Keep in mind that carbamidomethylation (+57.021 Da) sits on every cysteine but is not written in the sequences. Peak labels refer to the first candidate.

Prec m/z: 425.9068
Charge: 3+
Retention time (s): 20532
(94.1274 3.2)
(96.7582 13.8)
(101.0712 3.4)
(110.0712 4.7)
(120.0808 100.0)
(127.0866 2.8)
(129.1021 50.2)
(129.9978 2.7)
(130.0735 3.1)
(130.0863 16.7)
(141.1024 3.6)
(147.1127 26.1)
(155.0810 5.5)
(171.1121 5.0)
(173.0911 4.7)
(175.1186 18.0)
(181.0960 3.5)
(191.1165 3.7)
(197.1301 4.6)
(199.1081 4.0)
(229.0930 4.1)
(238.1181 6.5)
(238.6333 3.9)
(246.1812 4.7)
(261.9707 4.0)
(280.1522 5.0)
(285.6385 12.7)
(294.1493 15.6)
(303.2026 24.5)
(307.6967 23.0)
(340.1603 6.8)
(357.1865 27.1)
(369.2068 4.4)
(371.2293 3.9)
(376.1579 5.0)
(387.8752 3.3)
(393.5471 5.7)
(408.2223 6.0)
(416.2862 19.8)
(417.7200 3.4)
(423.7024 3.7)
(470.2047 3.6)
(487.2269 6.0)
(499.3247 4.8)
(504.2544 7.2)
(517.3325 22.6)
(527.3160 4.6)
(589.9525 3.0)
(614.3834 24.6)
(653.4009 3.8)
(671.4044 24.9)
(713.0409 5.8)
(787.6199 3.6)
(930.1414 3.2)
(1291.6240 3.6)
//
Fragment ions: 120.0808 -> immonium F; 127.0866 -> internal-GP-CO; 129.1021 -> y1-H2O; 130.0863 -> y1-NH3; 147.1127 -> y1; 155.0810 -> internal-GP; 171.1121 -> internal-IG; 181.0960 -> internal-PT-H2O; 199.1081 -> internal-PT; 229.0930 -> internal-NN; 246.1812 -> y2; 294.1493 -> b5-H2O^2; 303.2026 -> y3; 307.6967 -> y6^2; 340.1603 -> b3-NH3; 357.1865 -> b3; 371.2293 -> internal-TIGV; 376.1579 -> internal-NNF; 416.2862 -> y4; 487.2269 -> b4-NH3; 499.3247 -> y5-H2O; 504.2544 -> b4; 517.3325 -> y5; 614.3834 -> y6; 653.4009 -> y7-H2O; 671.4044 -> y7
Call: KNNFTGPTIGVK (prob. 99%)
Mods: none | Chemical formula: C57H94N16O17 | Calculated mass: 1274.6983 Da | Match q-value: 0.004 | Neutral mass: 1274.699 Da | Termini: one end was not made by the enzyme

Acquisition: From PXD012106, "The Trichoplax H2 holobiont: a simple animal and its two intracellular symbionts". The sample originates from Trichoplax sp. H2. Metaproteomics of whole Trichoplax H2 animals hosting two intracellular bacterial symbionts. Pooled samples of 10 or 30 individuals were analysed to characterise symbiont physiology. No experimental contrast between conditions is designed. Sample details: material: whole animals. Proteins were cut into peptides with trypsin. Acquisition details: instrument Q Exactive, fragmentation HCD.